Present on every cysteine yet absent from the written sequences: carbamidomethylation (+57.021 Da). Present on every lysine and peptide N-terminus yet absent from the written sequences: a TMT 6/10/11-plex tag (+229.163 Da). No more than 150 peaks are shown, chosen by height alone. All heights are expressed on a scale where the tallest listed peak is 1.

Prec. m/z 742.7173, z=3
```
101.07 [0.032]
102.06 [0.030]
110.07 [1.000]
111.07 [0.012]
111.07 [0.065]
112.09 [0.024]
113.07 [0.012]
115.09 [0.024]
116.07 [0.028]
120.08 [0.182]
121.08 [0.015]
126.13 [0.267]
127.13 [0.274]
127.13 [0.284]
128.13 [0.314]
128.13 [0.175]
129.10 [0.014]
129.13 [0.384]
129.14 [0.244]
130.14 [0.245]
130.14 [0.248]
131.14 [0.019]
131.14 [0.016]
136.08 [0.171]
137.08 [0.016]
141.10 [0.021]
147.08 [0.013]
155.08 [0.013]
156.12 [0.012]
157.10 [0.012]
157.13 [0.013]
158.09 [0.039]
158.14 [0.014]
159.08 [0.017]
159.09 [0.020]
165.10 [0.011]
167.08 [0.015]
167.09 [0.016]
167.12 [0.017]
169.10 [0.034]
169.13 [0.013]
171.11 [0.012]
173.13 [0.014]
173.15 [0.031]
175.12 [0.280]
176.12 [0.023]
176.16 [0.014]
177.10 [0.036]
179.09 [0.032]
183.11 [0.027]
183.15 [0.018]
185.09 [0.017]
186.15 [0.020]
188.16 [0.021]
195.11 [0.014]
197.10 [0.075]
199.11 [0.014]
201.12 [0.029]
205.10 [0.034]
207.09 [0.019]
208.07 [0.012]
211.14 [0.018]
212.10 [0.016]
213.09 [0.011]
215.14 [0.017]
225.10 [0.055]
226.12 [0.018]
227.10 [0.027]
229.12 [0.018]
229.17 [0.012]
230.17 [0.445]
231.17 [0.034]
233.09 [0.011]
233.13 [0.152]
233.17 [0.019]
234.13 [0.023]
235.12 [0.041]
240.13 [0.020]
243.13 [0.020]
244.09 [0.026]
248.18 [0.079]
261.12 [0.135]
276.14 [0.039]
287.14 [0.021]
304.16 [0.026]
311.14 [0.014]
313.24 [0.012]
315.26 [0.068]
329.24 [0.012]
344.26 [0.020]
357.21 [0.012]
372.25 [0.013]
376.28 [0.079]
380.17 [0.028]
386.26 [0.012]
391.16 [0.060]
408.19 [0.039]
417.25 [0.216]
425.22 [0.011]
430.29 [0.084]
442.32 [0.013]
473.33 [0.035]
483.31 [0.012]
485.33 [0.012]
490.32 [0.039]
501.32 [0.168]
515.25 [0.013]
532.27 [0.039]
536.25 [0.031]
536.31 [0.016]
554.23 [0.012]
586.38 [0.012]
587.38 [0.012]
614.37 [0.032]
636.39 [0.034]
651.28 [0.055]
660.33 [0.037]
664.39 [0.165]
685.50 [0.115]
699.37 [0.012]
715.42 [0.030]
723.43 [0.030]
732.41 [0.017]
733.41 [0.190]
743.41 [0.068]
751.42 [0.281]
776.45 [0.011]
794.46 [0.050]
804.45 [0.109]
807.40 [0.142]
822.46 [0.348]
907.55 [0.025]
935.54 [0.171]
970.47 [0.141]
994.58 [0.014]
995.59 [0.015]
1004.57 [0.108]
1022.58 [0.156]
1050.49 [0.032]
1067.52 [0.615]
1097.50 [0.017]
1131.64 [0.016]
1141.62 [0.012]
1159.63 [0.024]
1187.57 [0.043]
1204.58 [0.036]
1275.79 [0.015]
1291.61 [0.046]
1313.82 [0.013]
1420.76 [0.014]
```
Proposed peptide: ISAYSALSHPYFQDLER, 99%
Mods: only the fixed ones
Chemical formula: C99[13C]4H153N24[15N]O30
Error: -0.9 ppm
Backbone bonds with an ion: 15 of 16
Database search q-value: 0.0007
Source protein: Cyclin-dependent kinase 6 (CDK6, Q00534)
Protein positions: 289-305
Residues whose order the peaks leave open: I1-S2
Peaks accounted for: y1 = 175.12; y2 = 304.16; y3 = 417.25; y4 = 532.27; y5 = 660.33; y6 = 807.40; y7 = 970.47; y8 = 1067.52; y9 = 1204.58; y10 = 1291.61; b2 = 430.29; b3 = 501.32; b4 = 664.39; b5 = 751.42; b6 = 822.46; b7 = 935.54; b8 = 1022.58; b9 = 1159.63; y1-NH3 = 158.09; y2-NH3 = 287.14; y4-NH3 = 515.25; y8-NH3 = 1050.49; b3-H2O = 483.31; b5-H2O = 733.41; b6-H2O = 804.45; b8-H2O = 1004.57; b9-H2O = 1141.62; a1 = 315.26; a3 = 473.33; a4 = 636.39; a5 = 723.43; a6 = 794.46; a7 = 907.55; a8 = 994.58; a9 = 1131.64; internal SA = 159.08; internal LS-CO = 173.13; internal LS-H2O = 183.11; internal SH-CO = 197.10; internal LS = 201.12; internal SH-H2O = 207.09; internal LE-CO = 215.14; internal SH = 225.10; internal DL = 229.12; internal PY-CO = 233.13; internal HP = 235.12; internal LE = 243.13; internal QD = 244.09; internal PY = 261.12; internal FQ = 276.14; internal YF = 311.14; internal FQD = 391.16; internal PYF = 408.19; internal PYFQ = 536.25; internal YFQD = 554.23; internal PYFQD = 651.28; immonium Q = 101.07; immonium E = 102.06; immonium H = 110.07; immonium R-NH3 = 112.09; immonium F = 120.08; immonium Y = 136.08; whole tag = 230.17; reporter = 126.13; reporter = 127.13; reporter = 127.13; reporter = 128.13; reporter = 128.13; reporter = 129.13; reporter = 129.14; reporter = 130.14; reporter = 130.14; reporter = 131.14; reporter = 131.14; immonium H 13C = 111.07; immonium F 13C = 121.08; immonium Y 13C = 137.08; y1 13C = 176.12; whole tag 13C = 231.17; internal PY-CO 13C = 234.13; a8 13C = 995.59

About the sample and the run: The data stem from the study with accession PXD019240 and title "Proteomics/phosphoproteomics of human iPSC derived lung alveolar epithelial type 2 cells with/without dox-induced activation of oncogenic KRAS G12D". The biological material was derived from Homo sapiens. Recorded for this sample: strain: iPSC line with NKX2-1 GFP and SFTPC tdTomato reporters; material: iPSC-derived alveolar epithelial type 2 cells; genotype: doxycycline-inducible KRAS G12D in AAVS1; extract: whole proteome; tmt mix: doxycycline vs vehicle. Proteins were subjected to digestion with trypsin. The instrument used was Q Exactive HF-X. The software merged each recognised isotope cluster into one peak at charge 1.